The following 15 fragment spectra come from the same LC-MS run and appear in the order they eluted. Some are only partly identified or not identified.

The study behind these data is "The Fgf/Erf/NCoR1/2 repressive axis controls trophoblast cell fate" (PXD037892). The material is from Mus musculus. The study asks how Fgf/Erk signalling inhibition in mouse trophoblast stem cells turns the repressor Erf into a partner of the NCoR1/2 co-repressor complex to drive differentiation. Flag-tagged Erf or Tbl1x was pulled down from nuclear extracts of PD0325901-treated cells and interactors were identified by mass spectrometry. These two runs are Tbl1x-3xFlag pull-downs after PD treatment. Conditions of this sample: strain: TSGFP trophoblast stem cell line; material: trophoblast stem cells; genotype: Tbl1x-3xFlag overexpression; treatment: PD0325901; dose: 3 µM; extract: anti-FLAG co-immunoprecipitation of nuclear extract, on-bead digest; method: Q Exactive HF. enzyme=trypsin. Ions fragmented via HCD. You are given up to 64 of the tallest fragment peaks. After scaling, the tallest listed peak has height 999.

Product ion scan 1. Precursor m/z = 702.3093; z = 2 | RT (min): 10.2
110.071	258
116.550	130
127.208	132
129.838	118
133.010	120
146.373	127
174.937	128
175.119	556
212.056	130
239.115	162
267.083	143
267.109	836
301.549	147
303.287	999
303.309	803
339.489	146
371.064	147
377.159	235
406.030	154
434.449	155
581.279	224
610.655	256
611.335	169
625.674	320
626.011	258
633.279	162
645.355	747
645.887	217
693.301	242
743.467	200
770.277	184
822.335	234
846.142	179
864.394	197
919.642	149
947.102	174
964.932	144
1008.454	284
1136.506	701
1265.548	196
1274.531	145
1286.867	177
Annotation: 175.119 y1 +R, 581.279 y5, 864.394 y8 +GPE, 1008.454 y10 +SG, 1136.506 y11 +Q, 1265.548 y12 +E, 633.279 y12^2, 267.109 b2 +HE, 693.301 b7, 822.335 b8 +E, 377.159 b3-H2O, 239.115 a2, 110.071 H immonium
Suggested sequence: HEQSGGPEHGPDR as its M+1 isotope (prob. 0.99)
PTMs: none; Cleavages seen: 7 of 12; From protein: pre-mRNA 3' end processing protein WDR33 (Wdr33, Q8K4P0); Position in protein: 969-981

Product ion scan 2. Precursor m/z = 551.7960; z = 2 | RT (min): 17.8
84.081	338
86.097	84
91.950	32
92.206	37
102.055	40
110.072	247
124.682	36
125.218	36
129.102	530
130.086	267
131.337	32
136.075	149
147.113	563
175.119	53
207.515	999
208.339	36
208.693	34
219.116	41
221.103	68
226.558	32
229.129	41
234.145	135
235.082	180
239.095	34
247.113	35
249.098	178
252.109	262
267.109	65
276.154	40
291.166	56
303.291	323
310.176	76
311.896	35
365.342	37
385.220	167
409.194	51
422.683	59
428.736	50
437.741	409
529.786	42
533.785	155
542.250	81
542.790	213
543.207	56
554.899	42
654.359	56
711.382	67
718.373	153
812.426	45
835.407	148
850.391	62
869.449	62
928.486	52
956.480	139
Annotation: 147.113 y1 +K, 234.145 y2 +S, 291.166 y3 +G, 718.373 y8, 437.741 y9^2 +R, 385.220 b3 +IDR, 654.359 b6 +PAT, 711.382 b7 +G, 812.426 b8 +T, 869.449 b9 +G, 956.480 b10 +S, 129.102 y1-H2O, 130.086 y1-NH3, 428.736 y9-H2O^2, 928.486 a10, 542.790 precursor-H2O^2, 84.081 K-NH3 immonium, 86.097 L/I immonium
Suggested sequence: IDRPATGTGSK (prob. 0.99)
PTMs: none; Cleavages seen: 7 of 10; From protein: RuvB-like 2 (Ruvbl2, Q9WTM5); Position in protein: 147-157

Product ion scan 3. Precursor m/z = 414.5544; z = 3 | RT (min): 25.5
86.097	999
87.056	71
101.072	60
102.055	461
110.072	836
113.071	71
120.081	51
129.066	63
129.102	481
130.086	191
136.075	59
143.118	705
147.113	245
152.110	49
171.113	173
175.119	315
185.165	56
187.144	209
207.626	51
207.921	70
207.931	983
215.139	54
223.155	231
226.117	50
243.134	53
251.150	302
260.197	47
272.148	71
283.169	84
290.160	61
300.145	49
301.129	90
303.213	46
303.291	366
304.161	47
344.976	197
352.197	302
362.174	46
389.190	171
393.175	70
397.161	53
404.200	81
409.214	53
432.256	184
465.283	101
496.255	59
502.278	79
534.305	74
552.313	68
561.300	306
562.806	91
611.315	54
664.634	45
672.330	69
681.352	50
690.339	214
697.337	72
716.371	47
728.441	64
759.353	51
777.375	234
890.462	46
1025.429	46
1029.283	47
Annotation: 147.113 y1 +K, 303.213 y2 +R, 152.110 y2^2, 432.256 y3 +E, 561.300 y4 +E, 690.339 y5 +E, 777.375 y6 +S, 389.190 y6^2, 890.462 y7 +L, 496.255 y8^2 +T, 251.150 b2 +HI, 352.197 b3 +T, 465.283 b4 +L, 552.313 b5 +S, 681.352 b6 +E, 129.102 y1-H2O, 130.086 y1-NH3, 207.626 y3-H2O^2, 272.148 y4-H2O^2, 672.330 y5-H2O, 534.305 b5-H2O, 223.155 a2, 187.144 internal IT-CO, 215.139 internal IT, 86.097 L/I immonium, 102.055 E immonium, 110.072 H immonium
Suggested sequence: HITLSEEERK (prob. 0.99)
PTMs: none; Cleavages seen: 8 of 9; From protein: Helicase-like transcription factor (Hltf, Q6PCN7); Position in protein: 661-670

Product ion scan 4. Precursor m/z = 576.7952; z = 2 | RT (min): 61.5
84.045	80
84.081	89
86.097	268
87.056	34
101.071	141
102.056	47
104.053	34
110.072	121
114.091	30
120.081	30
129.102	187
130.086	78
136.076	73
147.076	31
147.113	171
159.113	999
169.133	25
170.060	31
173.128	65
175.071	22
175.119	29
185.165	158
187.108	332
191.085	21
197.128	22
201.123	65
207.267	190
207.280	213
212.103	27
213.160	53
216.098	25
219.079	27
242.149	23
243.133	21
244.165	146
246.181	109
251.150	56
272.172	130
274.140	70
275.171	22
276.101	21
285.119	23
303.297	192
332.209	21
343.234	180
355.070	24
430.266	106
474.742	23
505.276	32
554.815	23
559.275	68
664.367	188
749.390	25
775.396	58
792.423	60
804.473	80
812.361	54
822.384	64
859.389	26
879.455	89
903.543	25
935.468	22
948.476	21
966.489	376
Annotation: 147.113 y1 +K, 246.181 y2 +V, 343.234 y3 +P, 430.266 y4 +S, 664.367 y6 +SF, 792.423 y7 +Q, 879.455 y8 +S, 966.489 y9 +S, 187.108 b2 +SV, 274.140 b3 +S, 129.102 y1-H2O, 130.086 y1-NH3, 775.396 y7-NH3, 948.476 y9-H2O, 474.742 y9-H2O^2, 159.113 a2, 147.076 internal SS-CO, 169.133 internal PV-CO, 175.071 internal SS, 197.128 internal PV, 216.098 internal SQ, 84.045 Q-NH3 immonium, 84.081 K-NH3 immonium, 101.071 Q immonium, 120.081 F immonium
Suggested sequence: SVSSQSFSPVK (prob. 0.99)
PTMs: none; Cleavages seen: 8 of 10; From protein: MORC family CW-type zinc finger protein 3 (Morc3, F7BJB9); Position in protein: 498-508

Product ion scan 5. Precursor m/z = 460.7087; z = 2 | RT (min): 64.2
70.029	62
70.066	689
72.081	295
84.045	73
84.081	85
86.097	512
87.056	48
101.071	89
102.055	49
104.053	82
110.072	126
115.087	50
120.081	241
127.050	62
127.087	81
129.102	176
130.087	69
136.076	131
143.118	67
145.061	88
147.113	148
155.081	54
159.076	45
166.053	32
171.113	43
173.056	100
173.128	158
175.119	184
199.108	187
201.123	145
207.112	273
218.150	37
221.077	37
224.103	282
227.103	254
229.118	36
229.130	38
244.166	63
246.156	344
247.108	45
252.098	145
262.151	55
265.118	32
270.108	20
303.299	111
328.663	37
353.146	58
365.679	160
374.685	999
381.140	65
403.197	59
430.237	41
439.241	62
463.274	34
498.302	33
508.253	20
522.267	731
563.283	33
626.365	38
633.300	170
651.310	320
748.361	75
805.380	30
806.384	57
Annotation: 175.119 y1 +R, 246.156 y2 +A, 522.267 y4 +FE, 651.310 y5 +E, 748.361 y6 +P, 374.685 y6^2, 805.380 y7 +G, 403.197 y7^2, 173.056 b2 +N(+0.98)G, 270.108 b3 +P, 229.130 y2-NH3, 633.300 y5-H2O, 365.679 y6-H2O^2, 252.098 b3-H2O, 381.140 b4-H2O, 145.061 a2, 127.087 internal GP-CO, 155.081 internal GP, 199.108 internal PE-CO, 227.103 internal PE, 70.066 P immonium, 84.045 E-H2O immonium, 102.055 E immonium, 120.081 F immonium
Suggested sequence: N(+0.98)GPEFEAR (prob. 0.99)
PTMs: deamidation on N1; Cleavages seen: 6 of 7

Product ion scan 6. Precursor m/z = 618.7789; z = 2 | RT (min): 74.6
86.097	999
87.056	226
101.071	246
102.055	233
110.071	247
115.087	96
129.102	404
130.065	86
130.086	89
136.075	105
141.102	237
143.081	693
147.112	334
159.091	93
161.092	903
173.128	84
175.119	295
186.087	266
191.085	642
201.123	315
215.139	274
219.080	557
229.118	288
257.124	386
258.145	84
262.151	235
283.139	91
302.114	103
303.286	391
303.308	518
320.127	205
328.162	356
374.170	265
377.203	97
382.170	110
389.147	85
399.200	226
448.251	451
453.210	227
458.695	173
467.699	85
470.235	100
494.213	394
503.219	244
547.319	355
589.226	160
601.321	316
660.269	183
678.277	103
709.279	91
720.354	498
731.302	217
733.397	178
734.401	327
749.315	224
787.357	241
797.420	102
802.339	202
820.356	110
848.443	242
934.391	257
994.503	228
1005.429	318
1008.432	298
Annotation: 161.092 y2 +AA, 219.080 b2 +SM, 320.127 b3 +T, 678.277 b7, 749.315 b8 +A, 820.356 b9 +A, 934.391 b10 +N, 1005.429 b11 +A, 143.081 y2-H2O, 302.114 b3-H2O, 389.147 b4-H2O, 589.226 b6-H2O, 660.269 b7-H2O, 731.302 b8-H2O, 802.339 b9-H2O, 191.085 a2, 257.124 internal AAN, 328.162 internal AAAN, 87.056 N immonium, 102.055 E immonium
Suggested sequence: SMTSEAAAANAAAA (prob. 0.99)
PTMs: none; Cleavages seen: 8 of 13; From protein: Nuclear receptor corepressor 1 (Ncor1, Q60974); Position in protein: 588-601

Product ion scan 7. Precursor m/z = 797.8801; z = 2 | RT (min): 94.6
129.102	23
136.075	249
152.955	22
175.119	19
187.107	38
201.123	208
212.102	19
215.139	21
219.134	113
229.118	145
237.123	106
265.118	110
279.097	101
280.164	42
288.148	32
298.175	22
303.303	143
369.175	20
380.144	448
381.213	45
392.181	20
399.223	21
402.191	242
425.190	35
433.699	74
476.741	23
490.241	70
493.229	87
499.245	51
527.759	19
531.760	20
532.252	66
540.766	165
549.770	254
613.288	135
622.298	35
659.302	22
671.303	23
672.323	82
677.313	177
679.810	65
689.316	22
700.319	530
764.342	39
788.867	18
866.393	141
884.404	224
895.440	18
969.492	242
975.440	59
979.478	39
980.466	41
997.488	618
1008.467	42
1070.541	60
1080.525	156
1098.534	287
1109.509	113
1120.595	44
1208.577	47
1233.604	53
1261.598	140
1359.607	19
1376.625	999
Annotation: 219.134 y2 +IS, 895.440 y8, 288.148 b2 +RM, 402.191 b3 +N, 499.245 b4 +P, 613.288 b5 +N, 700.319 b6 +S, 884.404 b8 +PS, 997.488 b9 +I, 1098.534 b10 +T, 549.770 b10^2, 1261.598 b11 +Y, 1376.625 b12 +D, 201.123 y2-H2O, 866.393 b8-H2O, 433.699 b8-H2O^2, 979.478 b9-H2O, 980.466 b9-NH3, 490.241 b9-H2O^2, 1080.525 b10-H2O, 540.766 b10-H2O^2, 622.298 b11-H2O^2, 1359.607 b12-NH3, 679.810 b12-H2O^2, 672.323 a6, 969.492 a9, 1070.541 a10, 1233.604 a11, 788.867 precursor-H2O^2, 212.102 internal NP, 215.139 internal IT, 229.118 internal DI, 237.123 internal TY-CO, 265.118 internal TY, 279.097 internal YD, 280.164 internal PSI-H2O, 298.175 internal PSI, 380.144 internal TYD, 392.181 internal YDI, 399.223 internal PSIT, 493.229 internal ITYD, 677.313 internal PSITYD, 136.075 Y immonium
Suggested sequence: RMNPNSPSITYDIS (prob. 0.99)
PTMs: none; Cleavages seen: 10 of 13; From protein: Enhancer of rudimentary homolog (Erh, P84089); Position in protein: 42-55

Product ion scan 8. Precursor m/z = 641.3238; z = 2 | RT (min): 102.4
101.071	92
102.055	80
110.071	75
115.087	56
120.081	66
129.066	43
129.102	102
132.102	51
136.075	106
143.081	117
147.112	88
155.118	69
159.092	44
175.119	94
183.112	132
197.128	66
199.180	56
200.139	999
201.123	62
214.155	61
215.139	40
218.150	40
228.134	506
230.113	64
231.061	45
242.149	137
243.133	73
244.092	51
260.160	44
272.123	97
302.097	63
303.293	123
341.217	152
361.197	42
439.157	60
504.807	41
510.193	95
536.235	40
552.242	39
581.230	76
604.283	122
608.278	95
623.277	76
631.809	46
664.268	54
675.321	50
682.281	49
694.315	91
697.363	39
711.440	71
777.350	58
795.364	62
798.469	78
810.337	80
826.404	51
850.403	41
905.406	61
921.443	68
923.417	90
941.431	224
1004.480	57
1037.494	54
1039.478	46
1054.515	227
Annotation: 132.102 y1 +L, 260.160 y2 +Q, 697.363 y7, 826.404 y8 +E, 941.431 y9 +D, 1054.515 y10 +I, 228.134 b2 +NL, 341.217 b3 +I, 850.403 b8, 921.443 b9 +A, 242.149 y2-H2O, 243.133 y2-NH3, 923.417 y9-H2O, 1037.494 y10-NH3, 1004.480 b10-H2O, 200.139 a2, 115.087 internal AA-CO, 143.081 internal AA, 230.113 internal TQ, 302.097 internal DEG, 439.157 internal DEGH, 101.071 Q immonium, 102.055 E immonium, 110.071 H immonium
Suggested sequence: NLIDEGHAATQL (prob. 0.99)
PTMs: none; Cleavages seen: 8 of 11; From protein: Replication factor C subunit 4 (Rfc4, Q99J62); Position in protein: 295-306

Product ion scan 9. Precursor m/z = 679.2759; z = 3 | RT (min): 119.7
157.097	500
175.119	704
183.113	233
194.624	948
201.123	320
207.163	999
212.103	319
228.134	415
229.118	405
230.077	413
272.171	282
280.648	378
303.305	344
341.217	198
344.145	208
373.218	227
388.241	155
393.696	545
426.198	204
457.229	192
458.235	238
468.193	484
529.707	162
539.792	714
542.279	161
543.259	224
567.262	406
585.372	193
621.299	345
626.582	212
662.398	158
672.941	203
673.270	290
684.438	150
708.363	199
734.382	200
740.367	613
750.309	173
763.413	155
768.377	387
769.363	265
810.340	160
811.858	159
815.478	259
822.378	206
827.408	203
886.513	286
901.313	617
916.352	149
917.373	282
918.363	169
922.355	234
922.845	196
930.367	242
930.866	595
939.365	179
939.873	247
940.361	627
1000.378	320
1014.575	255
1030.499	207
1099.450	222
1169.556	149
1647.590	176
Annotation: 175.119 y1 +R, 388.241 y3 +GR, 194.624 y3^2, 280.648 y5^2 +GD, 393.696 y7^2 +PE, 468.193 y8^2 +C(+45.99), 567.262 y10^2 +VV, 940.361 y17^2, 157.097 b2 +GV, 542.279 y5-H2O, 543.259 y5-NH3, 768.377 y7-H2O, 769.363 y7-NH3, 917.373 y8-H2O, 918.363 y8-NH3, 673.270 precursor-H2O^3, 230.077 internal GDG
Suggested sequence: GVSGSC(+45.99)NIDVVC(+45.99)PEGDGRR with an aluminium ion in place of three protons (+23.958 Da) (unlocalised) (prob. 0.40) or something else (prob. 0.60)

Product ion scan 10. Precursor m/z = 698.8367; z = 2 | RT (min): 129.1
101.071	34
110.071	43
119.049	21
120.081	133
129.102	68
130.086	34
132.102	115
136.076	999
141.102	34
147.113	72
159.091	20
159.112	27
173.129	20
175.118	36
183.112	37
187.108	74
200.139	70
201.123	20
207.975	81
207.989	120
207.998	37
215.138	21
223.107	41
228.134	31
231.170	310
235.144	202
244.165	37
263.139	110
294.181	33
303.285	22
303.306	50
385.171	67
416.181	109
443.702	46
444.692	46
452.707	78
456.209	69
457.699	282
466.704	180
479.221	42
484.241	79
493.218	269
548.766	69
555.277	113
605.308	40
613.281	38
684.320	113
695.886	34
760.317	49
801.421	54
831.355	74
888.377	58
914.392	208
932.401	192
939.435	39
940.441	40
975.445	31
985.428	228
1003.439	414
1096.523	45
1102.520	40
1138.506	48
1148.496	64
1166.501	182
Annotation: 132.102 y1 +L, 231.170 y2 +V, 456.209 b5, 555.277 b6 +V, 684.320 b7 +E, 831.355 b8 +M(+15.99), 932.401 b9 +T, 1003.439 b10 +A, 1166.501 b11 +Y, 914.392 b9-H2O, 939.435 b10-CH4SO, 985.428 b10-H2O, 1148.496 b11-H2O, 141.102 a2, 228.134 a3, 975.445 a10, 1138.506 a11, 235.144 internal YV-CO, 263.139 internal YV, 385.171 internal PSAE, 484.241 internal PSAEV, 613.281 internal PSAEVE, 136.076 Y immonium, 940.441 b10-CH4SO isotope
Suggested sequence: APSAEVEM(+15.99)TAYVL (prob. 0.90) or APSAEVEM(+15.99)TAYVI (prob. 0.05)
PTMs: oxidation on M8; Cleavages seen: 8 of 12

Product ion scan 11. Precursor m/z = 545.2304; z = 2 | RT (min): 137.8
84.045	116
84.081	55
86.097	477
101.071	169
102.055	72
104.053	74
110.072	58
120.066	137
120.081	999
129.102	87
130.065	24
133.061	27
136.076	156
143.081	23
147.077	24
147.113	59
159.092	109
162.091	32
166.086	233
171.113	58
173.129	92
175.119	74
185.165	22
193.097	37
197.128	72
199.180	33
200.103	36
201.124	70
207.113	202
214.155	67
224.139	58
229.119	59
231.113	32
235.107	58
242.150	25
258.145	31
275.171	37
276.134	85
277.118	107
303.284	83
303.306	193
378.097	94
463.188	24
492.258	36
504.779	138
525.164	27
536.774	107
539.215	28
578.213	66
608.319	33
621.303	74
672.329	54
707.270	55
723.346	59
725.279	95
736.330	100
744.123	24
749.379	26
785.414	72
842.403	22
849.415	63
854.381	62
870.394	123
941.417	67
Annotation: 166.086 y1 +F, 201.124 b2 +TV, 463.188 b4 +M(+15.99)D, 578.213 b5 +D, 725.279 b6 +F, 276.134 y2-H2O, 277.118 y2-NH3, 707.270 b6-H2O, 173.129 a2, 378.097 internal M(+15.99)DD, 525.164 internal M(+15.99)DDF, 84.045 Q-NH3 immonium, 101.071 Q immonium, 104.053 M immonium, 120.081 F immonium
Suggested sequence: TVM(+15.99)DDFAQF (prob. 0.80) or something else (prob. 0.20)

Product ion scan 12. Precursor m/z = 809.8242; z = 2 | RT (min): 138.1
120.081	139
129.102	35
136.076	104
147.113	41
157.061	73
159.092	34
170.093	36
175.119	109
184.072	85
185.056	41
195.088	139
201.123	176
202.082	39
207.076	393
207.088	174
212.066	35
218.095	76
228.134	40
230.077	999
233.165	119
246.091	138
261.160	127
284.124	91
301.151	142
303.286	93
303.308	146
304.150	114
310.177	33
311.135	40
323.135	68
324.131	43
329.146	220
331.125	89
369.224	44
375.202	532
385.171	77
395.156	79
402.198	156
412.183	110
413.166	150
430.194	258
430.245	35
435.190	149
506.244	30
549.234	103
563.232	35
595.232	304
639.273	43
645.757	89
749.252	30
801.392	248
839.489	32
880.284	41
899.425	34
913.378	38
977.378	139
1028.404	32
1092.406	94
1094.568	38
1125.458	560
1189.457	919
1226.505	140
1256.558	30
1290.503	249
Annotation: 147.113 y1 +K, 310.177 y2 +Y, 977.378 y7, 1092.406 y8 +D, 1189.457 y9 +P, 595.232 y9^2, 1290.503 y10 +T, 645.757 y10^2, 230.077 b2 +NN(+0.98), 329.146 b3 +V, 430.194 b4 +T, 129.102 y1-H2O, 913.378 y7-CH4SO, 1028.404 y8-CH4SO, 1125.458 y9-CH4SO, 563.232 y9-CH4SO^2, 1226.505 y10-CH4SO, 212.066 b2-H2O, 311.135 b3-H2O, 412.183 b4-H2O, 413.166 b4-NH3, 202.082 a2, 301.151 a3, 402.198 a4, 201.123 internal VT, 749.252 internal PDMM(+15.99)EE, 136.076 Y immonium
Suggested sequence: NN(+0.98)VTPDMM(+15.99)EEMYK (prob. 0.40) or NN(+0.98)VTPDMMEEM(+15.99)YK (prob. 0.30) or NN(+0.98)VTPDM(+15.99)MEEMYK (prob. 0.30)
From protein: Large ribosomal subunit protein uL18 (Rpl5, P47962); Position in protein: 229-241

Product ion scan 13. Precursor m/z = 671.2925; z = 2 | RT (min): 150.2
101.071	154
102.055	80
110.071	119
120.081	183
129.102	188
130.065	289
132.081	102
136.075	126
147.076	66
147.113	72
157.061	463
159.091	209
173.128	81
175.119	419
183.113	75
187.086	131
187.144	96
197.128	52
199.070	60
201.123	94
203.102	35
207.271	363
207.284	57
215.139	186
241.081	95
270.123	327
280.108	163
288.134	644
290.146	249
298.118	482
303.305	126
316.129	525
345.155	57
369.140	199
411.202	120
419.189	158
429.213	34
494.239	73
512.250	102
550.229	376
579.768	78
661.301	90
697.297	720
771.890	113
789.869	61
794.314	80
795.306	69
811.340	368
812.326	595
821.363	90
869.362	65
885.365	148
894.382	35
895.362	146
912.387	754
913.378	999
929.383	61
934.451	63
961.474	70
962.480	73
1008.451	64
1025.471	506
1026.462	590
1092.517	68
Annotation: 175.119 y1 +R, 290.146 y2 +D, 419.189 y3 +E, 550.229 y4 +M, 697.297 y5 +F, 812.326 y6 +N(+0.98), 913.378 y7 +T, 1026.462 y8 +L, 316.129 b2 +EW, 429.213 b3 +L, 794.314 y6-H2O, 895.362 y7-H2O, 1008.451 y8-H2O, 298.118 b2-H2O, 411.202 b3-H2O, 512.250 b4-H2O, 102.055 a1, 288.134 a2, 187.144 internal LT-CO, 197.128 internal LT-H2O, 215.139 internal LT, 120.081 F immonium, 159.091 W immonium
Suggested sequence: EWLTN(+0.98)FMEDR (prob. 0.85) or EWLTNFMEDR as its M+1 isotope (prob. 0.15)
PTMs: deamidation on N5; Cleavages seen: 8 of 9

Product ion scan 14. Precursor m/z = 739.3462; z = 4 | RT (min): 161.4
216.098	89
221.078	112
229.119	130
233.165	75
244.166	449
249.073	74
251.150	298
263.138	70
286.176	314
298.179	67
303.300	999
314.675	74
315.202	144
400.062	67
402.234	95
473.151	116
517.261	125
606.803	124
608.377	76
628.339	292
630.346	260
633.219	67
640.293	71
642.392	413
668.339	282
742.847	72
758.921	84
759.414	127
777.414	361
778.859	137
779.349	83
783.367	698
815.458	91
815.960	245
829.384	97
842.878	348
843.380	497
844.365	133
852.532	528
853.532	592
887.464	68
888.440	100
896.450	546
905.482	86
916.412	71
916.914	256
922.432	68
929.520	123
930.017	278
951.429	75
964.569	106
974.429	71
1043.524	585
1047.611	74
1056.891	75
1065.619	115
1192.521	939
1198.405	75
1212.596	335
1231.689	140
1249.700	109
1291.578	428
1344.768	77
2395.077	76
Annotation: 315.202 y3 +PAK, 402.234 y4 +S, 517.261 y5 +D, 630.346 y6 +L, 777.414 y7 +F, 905.482 y8 +Q, 1212.596 b11, 606.803 b11^2, 842.878 b15^2, 916.412 b16^2 +F, 640.293 b17^3 +S, 298.179 y3-NH3, 887.464 y8-H2O, 888.440 y8-NH3, 843.380 b15^2 isotope, 916.914 b16^2 isotope
Suggested sequence: DKENTGVLHAFPPC(+45.99)EFSQQFLDSPAK as its M+3 isotope (prob. 0.45) or DKENTGVLHAFPPC(+45.99)EFSQ(+0.98)QFLDSPAK as its M+2 isotope (prob. 0.40)
From protein: RNA-binding protein 15 (Rbm15, Q0VBL3); Position in protein: 914-939

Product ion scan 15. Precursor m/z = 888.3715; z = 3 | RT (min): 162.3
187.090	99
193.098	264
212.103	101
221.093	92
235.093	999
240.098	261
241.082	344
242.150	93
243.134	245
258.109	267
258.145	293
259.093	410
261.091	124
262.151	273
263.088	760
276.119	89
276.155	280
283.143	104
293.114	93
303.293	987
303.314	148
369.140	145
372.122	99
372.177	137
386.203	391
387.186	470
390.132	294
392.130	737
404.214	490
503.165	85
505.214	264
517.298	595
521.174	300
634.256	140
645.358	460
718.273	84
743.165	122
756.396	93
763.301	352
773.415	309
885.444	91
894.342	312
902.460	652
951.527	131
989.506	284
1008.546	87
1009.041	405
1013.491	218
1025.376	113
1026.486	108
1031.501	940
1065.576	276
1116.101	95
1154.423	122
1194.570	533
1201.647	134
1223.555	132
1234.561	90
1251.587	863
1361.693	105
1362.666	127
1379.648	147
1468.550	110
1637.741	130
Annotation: 276.155 y2 +EK, 404.214 y3 +Q, 517.298 y4 +I, 645.358 y5 +Q, 773.415 y6 +Q, 902.460 y7 +E, 1031.501 y8 +E, 1194.570 y9 +Y, 1251.587 y10 +G, 1379.648 y11 +Q, 1637.741 y13 +EE, 263.088 b2 +C(+45.99)L, 392.130 b3 +E, 505.214 b4 +L, 634.256 b5 +E, 763.301 b6 +E, 894.342 b7 +M, 1025.376 b8 +M, 1154.423 b9 +E, 1468.550 b12 +EQG, 258.145 y2-H2O, 386.203 y3-H2O, 387.186 y3-NH3, 756.396 y6-NH3, 1013.491 y8-H2O, 1234.561 y10-NH3, 235.093 a2, 193.098 internal GY-CO, 221.093 internal GY, 240.098 internal EQ-H2O, 241.082 internal EE-H2O, 242.150 internal QI, 243.134 internal LE, 258.109 internal EQ, 259.093 internal EE, 261.091 internal EM, 293.114 internal YE, 372.122 internal EEM-H2O, 372.177 internal ELE, 390.132 internal EEM, 521.174 internal EEMM
Suggested sequence: C(+45.99)LELEEMMEEQGYEEQQIQEK as its M+1 isotope (prob. 0.99)
PTMs: methylthio (MMTS) blocking on C1; Cleavages seen: 18 of 20; From protein: Serine/arginine repetitive matrix protein 2 (Srrm2, Q8BTI8); Position in protein: 70-90